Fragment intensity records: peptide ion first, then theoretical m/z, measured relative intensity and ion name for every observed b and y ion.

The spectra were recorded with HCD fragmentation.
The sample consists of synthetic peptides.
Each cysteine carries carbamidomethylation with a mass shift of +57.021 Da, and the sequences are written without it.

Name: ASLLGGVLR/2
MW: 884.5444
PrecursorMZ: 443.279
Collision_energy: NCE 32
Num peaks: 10
159.076 8 b(2)
175.119 12 y(1)
272.160 6 b(3)
288.203 3 y(2)
387.271 1 y(3)
444.293 11 y(4)
501.314 100 y(5)
614.398 62 y(6)
727.482 14 y(7)
814.515 4 y(8)

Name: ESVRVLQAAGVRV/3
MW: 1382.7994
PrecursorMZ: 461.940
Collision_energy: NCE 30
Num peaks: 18
118.086 12 y(1)
251.161 7 y(5)++
274.187 5 y(2)
342.706 3 b(6)++
373.256 8 y(3)
406.735 4 b(7)++
430.277 100 y(4)
442.253 3 b(8)++
501.314 80 y(5)
534.835 10 y(10)++
571.320 8 b(5)
572.352 97 y(6)
584.370 18 y(11)++
627.886 17 y(12)++
684.404 31 b(6)
700.410 30 y(7)
812.462 12 b(7)
883.500 6 b(8)

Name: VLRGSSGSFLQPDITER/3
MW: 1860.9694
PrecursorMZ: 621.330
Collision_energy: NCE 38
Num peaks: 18
175.119 24 y(1)
213.160 1 b(2)
304.162 3 y(2)
365.690 9 y(6)++
369.261 4 b(3)
405.209 14 y(3)
513.314 1 b(5)
518.293 45 y(4)
600.346 2 b(6)
633.320 23 y(5)
657.368 6 b(7)
730.373 100 y(6)
744.400 31 b(8)
858.432 9 y(7)
891.468 48 b(9)
971.516 4 y(8)
1004.552 11 b(10)
1132.611 4 b(11)

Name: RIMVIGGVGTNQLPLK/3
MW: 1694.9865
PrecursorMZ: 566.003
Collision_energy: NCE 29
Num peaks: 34
147.113 14 y(1)
201.120 3 b(3)++
260.197 4 y(2)
307.196 4 b(5)++
335.707 14 b(6)++
356.721 2 y(6)++
357.250 48 y(3)
364.218 7 b(7)++
401.233 7 b(3)
407.245 3 y(7)++
413.752 2 b(8)++
435.756 4 y(8)++
442.263 2 b(9)++
470.334 11 y(4)
485.290 2 y(9)++
492.787 2 b(10)++
500.301 37 b(4)
549.808 2 b(11)++
598.392 8 y(5)
613.385 24 b(5)
613.837 10 b(12)++
670.407 17 b(6)
712.435 19 y(6)
727.428 100 b(7)
813.483 14 y(7)
826.497 26 b(8)
870.504 56 y(8)
883.518 8 b(9)
969.573 2 y(9)
984.566 3 b(10)
1026.594 2 y(10)
1083.616 5 y(11)
1098.609 1 b(11)
1226.667 2 b(12)

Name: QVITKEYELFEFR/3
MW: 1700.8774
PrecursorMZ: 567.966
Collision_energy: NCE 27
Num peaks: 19
175.119 4 y(1)
228.134 12 b(2)
299.653 16 y(4)++
322.187 37 y(2)
356.195 9 y(5)++
451.230 45 y(3)
502.248 1 y(7)++
598.298 100 y(4)
630.817 21 y(9)++
681.340 36 y(10)++
711.382 57 y(5)
737.882 58 y(11)++
764.390 11 b(12)++
787.417 7 y(12)++
840.425 21 y(6)
991.509 1 b(8)
1003.488 13 y(7)
1132.531 11 y(8)
1260.626 3 y(9)